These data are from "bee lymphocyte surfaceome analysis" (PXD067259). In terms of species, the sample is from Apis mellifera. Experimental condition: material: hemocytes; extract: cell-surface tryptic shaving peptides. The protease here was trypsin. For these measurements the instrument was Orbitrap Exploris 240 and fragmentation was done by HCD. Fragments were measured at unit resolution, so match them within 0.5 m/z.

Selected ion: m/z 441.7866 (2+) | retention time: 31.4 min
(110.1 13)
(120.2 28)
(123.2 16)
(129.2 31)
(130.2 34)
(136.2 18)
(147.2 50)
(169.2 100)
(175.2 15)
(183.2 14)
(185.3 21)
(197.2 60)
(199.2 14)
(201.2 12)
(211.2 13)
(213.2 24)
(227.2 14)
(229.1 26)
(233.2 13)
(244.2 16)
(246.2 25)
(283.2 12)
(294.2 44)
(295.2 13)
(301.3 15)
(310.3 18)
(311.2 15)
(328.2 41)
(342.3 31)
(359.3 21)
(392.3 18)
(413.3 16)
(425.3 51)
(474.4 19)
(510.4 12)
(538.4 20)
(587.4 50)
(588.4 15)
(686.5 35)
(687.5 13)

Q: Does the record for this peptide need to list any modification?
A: None to report.

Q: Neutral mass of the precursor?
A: With 1.00728 as the proton mass, (m/z − 1.00728) × 2 = 881.559 Da.

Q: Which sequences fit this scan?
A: VPVIDLVK
ID confidence: 0.99

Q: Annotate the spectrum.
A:
  129.2 y1-H2O
  147.2 y1
  169.2 a2
  197.2 b2
  246.2 y2
  294.2 y5++
  342.3 y3-NH3
  359.3 y3
  392.3 y7++ or b4-NH3
  474.4 y4
  587.4 y5
  588.4 y5 iso1
  686.5 y6
  687.5 y6 iso1

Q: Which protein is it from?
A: Large ribosomal subunit protein uL15 (552318, A0A7M7GLT3), residues 97 to 104.

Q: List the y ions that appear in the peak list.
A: y1, y2, y3, y4, y5 and y6.

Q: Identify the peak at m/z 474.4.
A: m/z 474.4 is identified as y4, representing the last 4 residues (DLVK), charge 1+.

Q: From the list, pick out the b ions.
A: b2.